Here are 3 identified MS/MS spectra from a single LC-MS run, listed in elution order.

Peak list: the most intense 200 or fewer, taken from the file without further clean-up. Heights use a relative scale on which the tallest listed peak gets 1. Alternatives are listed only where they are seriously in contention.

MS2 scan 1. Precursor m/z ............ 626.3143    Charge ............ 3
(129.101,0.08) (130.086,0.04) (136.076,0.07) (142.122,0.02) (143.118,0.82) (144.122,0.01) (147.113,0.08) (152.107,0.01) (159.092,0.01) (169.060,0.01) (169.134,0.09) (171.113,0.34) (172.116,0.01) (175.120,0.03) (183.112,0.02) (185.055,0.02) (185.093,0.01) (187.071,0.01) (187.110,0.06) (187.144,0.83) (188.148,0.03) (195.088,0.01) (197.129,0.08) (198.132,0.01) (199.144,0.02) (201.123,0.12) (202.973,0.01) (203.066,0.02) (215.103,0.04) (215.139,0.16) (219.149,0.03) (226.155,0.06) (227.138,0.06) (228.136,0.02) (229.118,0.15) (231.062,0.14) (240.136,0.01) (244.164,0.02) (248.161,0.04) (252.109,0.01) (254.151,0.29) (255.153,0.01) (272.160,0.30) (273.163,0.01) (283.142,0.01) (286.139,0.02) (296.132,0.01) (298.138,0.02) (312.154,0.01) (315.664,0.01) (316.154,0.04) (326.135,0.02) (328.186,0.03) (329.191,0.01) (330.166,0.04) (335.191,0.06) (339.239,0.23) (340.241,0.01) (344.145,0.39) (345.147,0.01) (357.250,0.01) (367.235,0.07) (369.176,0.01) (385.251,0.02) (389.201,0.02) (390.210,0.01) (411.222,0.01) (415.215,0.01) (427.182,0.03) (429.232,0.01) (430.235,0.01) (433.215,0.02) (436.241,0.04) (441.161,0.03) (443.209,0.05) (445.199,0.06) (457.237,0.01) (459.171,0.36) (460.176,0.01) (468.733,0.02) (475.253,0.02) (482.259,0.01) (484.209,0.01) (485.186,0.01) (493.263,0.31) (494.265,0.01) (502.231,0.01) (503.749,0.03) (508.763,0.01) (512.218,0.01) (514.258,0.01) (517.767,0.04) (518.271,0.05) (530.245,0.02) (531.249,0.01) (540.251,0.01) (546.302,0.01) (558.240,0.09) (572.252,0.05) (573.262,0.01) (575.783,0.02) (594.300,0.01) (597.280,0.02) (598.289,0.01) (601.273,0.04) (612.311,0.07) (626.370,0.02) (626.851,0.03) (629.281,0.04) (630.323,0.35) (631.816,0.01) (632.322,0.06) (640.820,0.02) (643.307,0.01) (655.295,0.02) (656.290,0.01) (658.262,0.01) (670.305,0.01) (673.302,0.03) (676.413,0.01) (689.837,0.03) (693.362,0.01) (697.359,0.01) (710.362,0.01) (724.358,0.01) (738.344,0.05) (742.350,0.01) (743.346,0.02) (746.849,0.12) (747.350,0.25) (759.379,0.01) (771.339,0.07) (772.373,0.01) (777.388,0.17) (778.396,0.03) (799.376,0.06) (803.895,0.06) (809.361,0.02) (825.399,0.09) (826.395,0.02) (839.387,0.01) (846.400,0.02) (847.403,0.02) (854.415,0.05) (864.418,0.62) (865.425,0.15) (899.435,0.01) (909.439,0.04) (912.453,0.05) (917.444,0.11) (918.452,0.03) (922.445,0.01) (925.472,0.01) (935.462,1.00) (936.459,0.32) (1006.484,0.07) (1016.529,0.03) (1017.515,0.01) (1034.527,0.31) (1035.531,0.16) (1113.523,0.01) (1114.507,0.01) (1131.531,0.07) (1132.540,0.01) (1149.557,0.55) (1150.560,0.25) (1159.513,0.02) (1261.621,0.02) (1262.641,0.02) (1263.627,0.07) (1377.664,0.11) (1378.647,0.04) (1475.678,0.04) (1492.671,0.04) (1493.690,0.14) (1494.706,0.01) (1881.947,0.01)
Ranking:
1) GLTIDDLDVASFHGTSTK (99%)
Peak assignments:
129.10,y1-H2O
130.09,y1-NH3
143.12,a2
144.12,a2 isotope
147.11,y1
159.09,y3-H2O^2
171.11,b2
172.12,b2 isotope
187.14,int LT-CO
188.15,int LT-CO isotope
195.09,int HG
197.13,int LT-H2O
198.13,int LT-H2O isotope
201.12,int ID-CO
203.07,int DD-CO
215.10,int DV
215.14,int LT
229.12,int ID
231.06,int DD
244.16,a3
248.16,y2
254.15,b3-H2O
255.15,b3-H2O isotope
272.16,b3
273.16,b3 isotope
286.14,int DVA
312.15,int TID-H2O
315.66,y6^2
328.19,int LDV
329.19,int LDV isotope
330.17,int TID
335.19,y3
344.15,int IDD
345.15,int IDD isotope
367.24,b4-H2O
389.20,y7^2
436.24,y4
459.17,int DDLD
460.18,int DDLD isotope
475.25,y5-H2O
482.26,b5-H2O
493.26,y5
494.27,y5 isotope
508.76,y10-H2O^2
517.77,y10^2
612.31,y6-H2O
630.32,y6
631.82,y12^2
738.34,y14-NH3^2
746.85,y14^2
759.38,y7-H2O
777.39,y7
778.40,y7 isotope
825.40,b8-H2O
826.40,b8-H2O isotope
864.42,y8
865.43,y8 isotope
917.44,y9-H2O
918.45,y9-H2O isotope
935.46,y9
936.46,y9 isotope
1034.53,y10
1035.53,y10 isotope
1149.56,y11
1150.56,y11 isotope
1262.64,y12
1377.66,y13
1475.68,y14-NH3

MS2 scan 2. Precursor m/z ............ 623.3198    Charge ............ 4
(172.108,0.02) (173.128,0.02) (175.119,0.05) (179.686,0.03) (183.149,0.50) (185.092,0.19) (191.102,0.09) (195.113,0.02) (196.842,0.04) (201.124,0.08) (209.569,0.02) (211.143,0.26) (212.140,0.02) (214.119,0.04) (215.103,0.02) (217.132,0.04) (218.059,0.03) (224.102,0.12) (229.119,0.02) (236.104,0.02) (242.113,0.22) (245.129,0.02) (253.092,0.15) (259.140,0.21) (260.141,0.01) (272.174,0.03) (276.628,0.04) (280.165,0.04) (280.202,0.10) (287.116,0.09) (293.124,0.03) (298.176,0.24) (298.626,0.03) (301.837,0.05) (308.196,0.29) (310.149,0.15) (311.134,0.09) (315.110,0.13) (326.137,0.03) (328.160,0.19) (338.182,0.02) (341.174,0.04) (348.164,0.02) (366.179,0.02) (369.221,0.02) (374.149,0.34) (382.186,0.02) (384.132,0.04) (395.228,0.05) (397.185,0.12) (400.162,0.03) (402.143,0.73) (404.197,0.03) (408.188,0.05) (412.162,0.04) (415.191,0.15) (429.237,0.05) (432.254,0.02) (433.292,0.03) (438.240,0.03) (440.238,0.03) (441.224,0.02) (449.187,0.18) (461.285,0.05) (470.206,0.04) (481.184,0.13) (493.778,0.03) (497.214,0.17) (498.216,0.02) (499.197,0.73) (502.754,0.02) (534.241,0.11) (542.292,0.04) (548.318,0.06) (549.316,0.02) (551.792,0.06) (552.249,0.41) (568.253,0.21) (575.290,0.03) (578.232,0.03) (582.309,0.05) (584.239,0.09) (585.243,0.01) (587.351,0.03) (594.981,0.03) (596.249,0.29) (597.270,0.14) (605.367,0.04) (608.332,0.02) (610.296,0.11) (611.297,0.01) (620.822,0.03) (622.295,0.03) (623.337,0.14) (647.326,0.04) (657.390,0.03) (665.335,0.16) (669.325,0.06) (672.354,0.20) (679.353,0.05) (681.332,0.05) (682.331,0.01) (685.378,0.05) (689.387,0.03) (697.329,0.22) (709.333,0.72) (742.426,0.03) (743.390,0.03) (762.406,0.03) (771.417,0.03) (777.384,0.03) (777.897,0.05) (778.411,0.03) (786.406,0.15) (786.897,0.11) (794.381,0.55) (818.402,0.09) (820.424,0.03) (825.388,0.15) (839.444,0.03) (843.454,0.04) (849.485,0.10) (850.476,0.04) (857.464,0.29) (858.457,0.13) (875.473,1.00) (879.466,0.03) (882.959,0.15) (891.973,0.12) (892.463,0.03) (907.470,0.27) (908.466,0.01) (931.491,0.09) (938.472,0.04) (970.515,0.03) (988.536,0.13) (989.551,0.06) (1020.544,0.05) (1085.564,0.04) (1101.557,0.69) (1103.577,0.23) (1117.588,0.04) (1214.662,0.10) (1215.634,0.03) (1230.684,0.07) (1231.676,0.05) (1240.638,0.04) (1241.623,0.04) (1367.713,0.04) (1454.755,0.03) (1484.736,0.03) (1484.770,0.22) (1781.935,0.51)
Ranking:
1) SPGC[+57.0215]PPIPISPFHDIPLIHSHTA (99%)
Peak assignments:
173.13,int IS-CO
183.15,int PI-CO
185.09,b2
191.10,y2
195.11,int PP
201.12,int IS
211.14,int PI
214.12,a3
217.13,int PF-CO
218.06,int GC[+57.0215]
224.10,b3-H2O
229.12,int DI
242.11,b3
245.13,int PF
253.09,int HD
276.63,y5^2
280.17,int PIS-H2O
298.18,int PIS
308.20,int PPI
310.15,y3-H2O
315.11,int PGC[+57.0215]
328.16,y3
338.18,int IHS
366.18,int HDI
374.15,a4
382.19,int PFH
384.13,b4-H2O
395.23,int PISP
397.19,y4-H2O
400.16,int FHD
402.14,b4
412.16,int PGC[+57.0215]P
415.19,y4
429.24,y8-H2O^2
438.24,y8^2
461.29,int PLIH
481.18,b5-H2O
497.21,int PFHD
498.22,int PFHD isotope
499.20,b5
534.24,y5-H2O
548.32,int PLIHS
549.32,int PLIHS isotope
552.25,y5
568.25,a6
578.23,b6-H2O
596.25,b6
605.37,int PPIPIS
610.30,int PFHDI
611.30,int PFHDI isotope
620.82,y11^2
647.33,y6-H2O
665.34,y6
679.35,int PISPFH
685.38,int PLIHSH
709.33,b7
777.38,y14-H2O^2
778.41,y7
786.41,y14^2
857.46,y8-H2O
875.47,y8
1103.58,y10
1240.64,y11
1484.77,y13
1781.94,y16

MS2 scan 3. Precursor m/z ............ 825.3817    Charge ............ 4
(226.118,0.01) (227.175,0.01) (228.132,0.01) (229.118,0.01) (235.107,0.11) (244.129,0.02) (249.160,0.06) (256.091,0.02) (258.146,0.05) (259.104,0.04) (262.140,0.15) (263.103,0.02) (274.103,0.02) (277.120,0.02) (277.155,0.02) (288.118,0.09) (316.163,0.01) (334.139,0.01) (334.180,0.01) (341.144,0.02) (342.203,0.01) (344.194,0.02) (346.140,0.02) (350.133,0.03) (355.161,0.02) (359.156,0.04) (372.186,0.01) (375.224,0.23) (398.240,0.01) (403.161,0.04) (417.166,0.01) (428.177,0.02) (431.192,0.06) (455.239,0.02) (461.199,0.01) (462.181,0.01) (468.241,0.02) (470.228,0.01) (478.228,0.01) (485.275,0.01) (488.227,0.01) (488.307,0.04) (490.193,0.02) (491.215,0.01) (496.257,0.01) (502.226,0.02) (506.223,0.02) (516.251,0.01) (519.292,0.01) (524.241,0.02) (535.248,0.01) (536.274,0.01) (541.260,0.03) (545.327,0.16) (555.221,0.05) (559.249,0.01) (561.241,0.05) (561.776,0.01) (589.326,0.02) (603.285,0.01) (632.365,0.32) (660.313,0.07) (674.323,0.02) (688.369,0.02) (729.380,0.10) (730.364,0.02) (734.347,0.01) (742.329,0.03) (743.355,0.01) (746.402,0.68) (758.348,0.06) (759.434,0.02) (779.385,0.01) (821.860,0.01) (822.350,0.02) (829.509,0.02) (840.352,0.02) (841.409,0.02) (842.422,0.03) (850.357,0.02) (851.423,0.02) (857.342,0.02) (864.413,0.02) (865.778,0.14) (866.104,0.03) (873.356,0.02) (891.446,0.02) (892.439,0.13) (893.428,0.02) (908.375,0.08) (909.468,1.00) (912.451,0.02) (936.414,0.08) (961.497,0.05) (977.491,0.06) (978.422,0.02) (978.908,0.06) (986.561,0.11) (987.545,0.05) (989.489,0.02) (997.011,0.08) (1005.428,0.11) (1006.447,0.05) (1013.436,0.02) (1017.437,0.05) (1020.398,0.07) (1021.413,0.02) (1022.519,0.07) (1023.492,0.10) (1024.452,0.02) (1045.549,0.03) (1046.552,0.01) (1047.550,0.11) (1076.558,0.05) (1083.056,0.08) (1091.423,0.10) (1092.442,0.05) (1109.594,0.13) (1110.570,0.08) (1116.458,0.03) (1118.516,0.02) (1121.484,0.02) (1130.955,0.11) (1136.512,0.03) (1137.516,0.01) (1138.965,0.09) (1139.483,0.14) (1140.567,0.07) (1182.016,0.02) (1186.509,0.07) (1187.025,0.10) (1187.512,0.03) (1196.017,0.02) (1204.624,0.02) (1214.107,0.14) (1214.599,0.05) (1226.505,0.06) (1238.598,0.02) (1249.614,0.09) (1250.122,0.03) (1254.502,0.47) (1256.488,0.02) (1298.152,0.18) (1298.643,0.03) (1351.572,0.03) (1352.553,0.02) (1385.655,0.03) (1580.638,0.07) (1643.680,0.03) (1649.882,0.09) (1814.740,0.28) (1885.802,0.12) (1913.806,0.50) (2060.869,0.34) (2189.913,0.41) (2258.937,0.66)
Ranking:
1) SFDSALHDW[+31.9898]YPPGHGDVFESLYNSGILDK (85%)
2) another sequence or form (15%)
Peak assignments:
227.18,int IL
229.12,int LD
235.11,b2
244.13,y2-H2O
249.16,int LY-CO
256.09,int DSA-H2O
258.15,int SGI
259.10,int NSG
262.14,y2
263.10,int FD
274.10,int DSA
277.12,int FE
277.16,int LY
342.20,int ILD
350.13,b3
372.19,int NSGI
375.22,y3
428.18,b8-H2O^2
455.24,y8^2
478.23,int SLYN
488.31,y4
490.19,b5-H2O
491.22,int DVFE
545.33,y5
561.24,int PPGHGD
603.29,b6-H2O
632.37,y6
729.38,y7-NH3
746.40,y7
758.35,b7
821.86,b14^2
850.36,b15^2
873.36,b8
891.45,y8-H2O
892.44,y8-NH3
909.47,y8
1091.42,b9
1109.59,y10
1138.97,b20^2
1186.51,b21-H2O^2
1226.51,a10
1254.50,b10
1351.57,b11
1814.74,b16
1885.80,a17
1913.81,b17
2060.87,b18
2189.91,b19
2258.94,b20-H2O

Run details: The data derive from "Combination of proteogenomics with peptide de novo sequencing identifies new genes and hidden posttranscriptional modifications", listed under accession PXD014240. Sample: Sordaria macrospora. Conditions of this sample: strain: R19027 (wild type); genotype: wild type; genome: PRJNA391581; material: mycelium; time: 7 days; medium: BMM liquid medium; method: trypsin digestion, pH 8. Peptides were generated by digestion with trypsin.